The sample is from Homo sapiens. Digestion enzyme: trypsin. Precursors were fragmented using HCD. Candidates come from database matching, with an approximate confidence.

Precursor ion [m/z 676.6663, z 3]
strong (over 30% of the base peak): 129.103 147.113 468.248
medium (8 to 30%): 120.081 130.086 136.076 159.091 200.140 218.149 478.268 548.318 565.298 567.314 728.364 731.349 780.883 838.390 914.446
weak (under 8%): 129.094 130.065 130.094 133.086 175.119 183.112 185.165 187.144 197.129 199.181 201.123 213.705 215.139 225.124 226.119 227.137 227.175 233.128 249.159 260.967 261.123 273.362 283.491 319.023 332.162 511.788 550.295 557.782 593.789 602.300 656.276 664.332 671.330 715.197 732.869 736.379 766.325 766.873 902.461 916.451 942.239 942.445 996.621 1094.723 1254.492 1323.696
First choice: (-17.03)-QLKDVFERDWYSPYAK
Assignment confidence: 0.99
Could also be: -
Molecular formula: C96H134N22O27 | Monoisotopic mass: 2026.9789 Da | Precursor mass error: -0.9 ppm | Matched intensity: 72% | Protein: Inactive phospholipase D5 (PLD5, Q8N7P1) | Protein's organism: Homo sapiens | Order taken from the database: Q1-L2, F6-D9, P13-Y14
Peak annotations:
imm F: 120.08
y1-18: 129.10
y1-17: 130.09
imm Y: 136.08
y1: 147.11
imm W: 159.09
a2: 197.13
y2-18: 200.14
y2-17: 201.12
y2: 218.15
b2: 225.12
int. PY-28: 233.13
int. PY: 261.12
int. PYA: 332.16
b4: 468.25
y4: 478.27
b5-17: 550.30
b9^2: 557.78
y5: 565.30
b5: 567.31
y6: 728.36
y11^2: 731.35
b12-18^2: 766.87
y12^2: 780.88
y13^2: 838.39
y7: 914.45